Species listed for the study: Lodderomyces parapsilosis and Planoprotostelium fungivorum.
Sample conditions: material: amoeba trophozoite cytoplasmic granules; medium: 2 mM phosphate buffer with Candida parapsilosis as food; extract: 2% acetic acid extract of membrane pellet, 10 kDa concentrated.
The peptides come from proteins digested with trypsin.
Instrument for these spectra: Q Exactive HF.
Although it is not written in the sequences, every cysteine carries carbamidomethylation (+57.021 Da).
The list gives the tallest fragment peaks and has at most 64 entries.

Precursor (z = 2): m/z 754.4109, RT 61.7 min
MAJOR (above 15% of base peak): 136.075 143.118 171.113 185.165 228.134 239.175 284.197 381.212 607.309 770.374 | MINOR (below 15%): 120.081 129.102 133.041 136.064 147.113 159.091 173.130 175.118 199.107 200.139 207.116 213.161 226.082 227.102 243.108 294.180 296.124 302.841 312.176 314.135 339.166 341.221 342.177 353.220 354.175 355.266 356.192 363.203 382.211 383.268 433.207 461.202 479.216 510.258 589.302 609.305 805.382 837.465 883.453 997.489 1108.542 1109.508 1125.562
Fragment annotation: 147.113: y1, 294.180: y2, 381.212: y3, 510.258: y4, 607.309: y5, 770.374: y6, 883.453: y7, 997.489: y8, 1125.562: y9, 171.113: b2, 284.197: b3, 383.268: b4, 129.102: y1-H2O, 363.203: y3-H2O, 589.302: y5-H2O, 1108.542: y9-NH3, 143.118: a2, 185.165: internal-LV-CO, 199.107: internal-PE-CO, 200.139: internal-VQ-CO, 213.161: internal-LV, 227.102: internal-PE, 228.134: internal-VQ, 243.108: internal-QN, 296.124: internal-PES-H2O, 314.135: internal-PES, 341.221: internal-LVQ, 342.177: internal-VQN, 356.192: internal-QNI, 461.202: internal-PESF, 120.081: imm. F, 136.075: imm. Y
Ranking:
- GLLVQNIYPESFK (0.99)
Modifications: none; Elemental formula: C71H110N16O20; Calculated mass: 1506.8082 Da; Mass error: -0.7 ppm; Source protein: Ice nucleation protein (PROFUN_00189, A0A2P6P0Y4); Protein's organism: Planoprotostelium fungivorum; Precursor neutral mass: 1506.807 Da; Stretches of unproven order: G1-L2